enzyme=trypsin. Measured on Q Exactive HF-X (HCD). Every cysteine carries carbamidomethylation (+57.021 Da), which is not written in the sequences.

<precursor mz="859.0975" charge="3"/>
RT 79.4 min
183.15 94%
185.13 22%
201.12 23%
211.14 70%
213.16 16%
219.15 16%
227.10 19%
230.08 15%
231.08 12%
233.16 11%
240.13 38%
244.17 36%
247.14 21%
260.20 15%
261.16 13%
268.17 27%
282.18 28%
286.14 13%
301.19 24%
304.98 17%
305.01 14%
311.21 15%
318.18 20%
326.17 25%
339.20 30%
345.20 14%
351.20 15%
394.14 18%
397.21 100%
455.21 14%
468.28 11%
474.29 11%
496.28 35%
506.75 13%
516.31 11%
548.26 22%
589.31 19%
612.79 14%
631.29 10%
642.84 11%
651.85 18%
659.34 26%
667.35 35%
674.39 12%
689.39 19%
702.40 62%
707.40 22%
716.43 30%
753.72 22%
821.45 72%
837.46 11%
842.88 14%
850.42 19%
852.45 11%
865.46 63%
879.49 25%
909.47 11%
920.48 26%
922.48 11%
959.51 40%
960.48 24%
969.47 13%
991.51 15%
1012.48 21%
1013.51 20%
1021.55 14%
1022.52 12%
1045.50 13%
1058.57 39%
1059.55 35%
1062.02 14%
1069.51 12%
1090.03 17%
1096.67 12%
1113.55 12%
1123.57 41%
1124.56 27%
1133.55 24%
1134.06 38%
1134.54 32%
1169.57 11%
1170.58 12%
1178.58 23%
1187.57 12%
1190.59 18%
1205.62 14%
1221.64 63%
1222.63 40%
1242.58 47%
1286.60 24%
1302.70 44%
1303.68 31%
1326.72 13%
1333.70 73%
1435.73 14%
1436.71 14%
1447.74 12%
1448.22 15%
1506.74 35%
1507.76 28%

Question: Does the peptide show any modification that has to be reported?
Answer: Yes. Present: oxidation on M8.

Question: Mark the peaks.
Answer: y2 260.20; y4 516.31; y6 716.43; y7 879.49; y9 1123.57; y11 1333.70; y11^2 667.35; b5 589.31; b6 702.40; b7 865.46; b8 1012.48; b8^2 506.75; b9 1113.55; b10 1242.58; y8-17 991.51; b9-18^2 548.26; b10-64 1178.58; b10-18^2 612.79; a6 674.39; a7 837.46; int PID 326.17; int EPID 455.21

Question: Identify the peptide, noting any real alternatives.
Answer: RGFEVLYM[Oxidation]TEPIDEYSIQQLK, 0.99

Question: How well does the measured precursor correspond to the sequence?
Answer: Calculated m/z 859.0965 implies an error of +1.2 ppm.